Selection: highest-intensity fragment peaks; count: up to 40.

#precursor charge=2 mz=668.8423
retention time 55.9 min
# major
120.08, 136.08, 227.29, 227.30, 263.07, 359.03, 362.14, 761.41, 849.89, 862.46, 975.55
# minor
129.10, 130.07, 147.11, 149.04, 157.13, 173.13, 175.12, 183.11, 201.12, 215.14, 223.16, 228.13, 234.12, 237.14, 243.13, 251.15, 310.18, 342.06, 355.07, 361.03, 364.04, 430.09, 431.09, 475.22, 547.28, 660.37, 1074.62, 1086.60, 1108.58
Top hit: M(ox)DVLTTLSLGDR [very strong, 99%]
PTMs: oxidation on M1
Precursor error: -0.3 ppm
Bonds covered: 7 of 11
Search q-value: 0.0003
Protein match: Collagen alpha-2(VI) chain (COL6A2, P12110)
Residues: 982-993
Taxon: Homo sapiens
Measured neutral mass: 1335.670 Da
Termini: one end was not made by the enzyme
Residues whose order the peaks leave open: M1-D2, S8-D11
Peak assignments: y1 (175.12), y5 (547.28), y6 (660.37), y7 (761.41), y8 (862.46), y9 (975.55), y10 (1074.62), b2 (263.07), b3 (362.14), b4 (475.22)

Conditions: The material is from Homo sapiens. Digestion of the proteins employed trypsin. MS instrument: Orbitrap Exploris 480 | fragmentation: HCD.